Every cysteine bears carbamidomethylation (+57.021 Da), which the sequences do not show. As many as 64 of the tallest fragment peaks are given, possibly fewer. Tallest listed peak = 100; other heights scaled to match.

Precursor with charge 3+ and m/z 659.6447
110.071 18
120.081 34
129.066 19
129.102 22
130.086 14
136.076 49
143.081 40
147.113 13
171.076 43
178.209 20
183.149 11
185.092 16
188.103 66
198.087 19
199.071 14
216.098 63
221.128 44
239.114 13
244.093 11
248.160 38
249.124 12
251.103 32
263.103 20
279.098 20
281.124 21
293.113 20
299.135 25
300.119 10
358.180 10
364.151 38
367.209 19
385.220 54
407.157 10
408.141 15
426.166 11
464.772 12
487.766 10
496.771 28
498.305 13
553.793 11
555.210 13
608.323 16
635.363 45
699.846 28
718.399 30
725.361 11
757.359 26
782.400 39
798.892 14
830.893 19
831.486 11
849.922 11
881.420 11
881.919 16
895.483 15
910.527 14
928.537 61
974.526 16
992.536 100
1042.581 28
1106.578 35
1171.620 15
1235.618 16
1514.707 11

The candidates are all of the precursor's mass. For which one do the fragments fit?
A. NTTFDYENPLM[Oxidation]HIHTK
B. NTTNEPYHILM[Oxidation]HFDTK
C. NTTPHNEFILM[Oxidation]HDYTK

A. b and y ion matches: 17 for A, 5 for B and 5 for C.

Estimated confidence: almost certain
Assigned peaks:
H immonium	110.071
F immonium	120.081
y1-H2O	129.102
y1-NH3	130.086
Y immonium	136.076
y1	147.113
a2	188.103
b2-H2O	198.087
b2-NH3	199.071
b2	216.098
internal-TF-CO	221.128
internal-HT	239.114
internal-EN	244.093
y2	248.160
internal-TF	249.124
internal-DY-CO	251.103
internal-FD	263.103
internal-DY	279.098
internal-YE	293.113
b3-H2O	299.135
b3-NH3	300.119
internal-PLM[Oxidation]	358.180
internal-TFD	364.151
y3-H2O	367.209
y3	385.220
internal-YEN	407.157
internal-DYE	408.141
internal-FDY	426.166
y8-CH4SO++	464.772
y8-H2O++	487.766
y8++	496.771
y4	498.305
y9++	553.793
internal-FDYE	555.210
internal-PLM[Oxidation]HI	608.323
y5	635.363
y11++	699.846
y6-CH4SO	718.399
y12-CH4SO++	725.361
y12++	757.359
y6	782.400
y13-CH4SO++	798.892
y13++	830.893
y7-CH4SO	831.486
y14++	881.420
y14++ isotope	881.919
y7	895.483
y8-CH4SO	928.537
y8-H2O	974.526
y8	992.536
y9-CH4SO	1042.581
y9	1106.578
y10-CH4SO	1171.620
y10	1235.618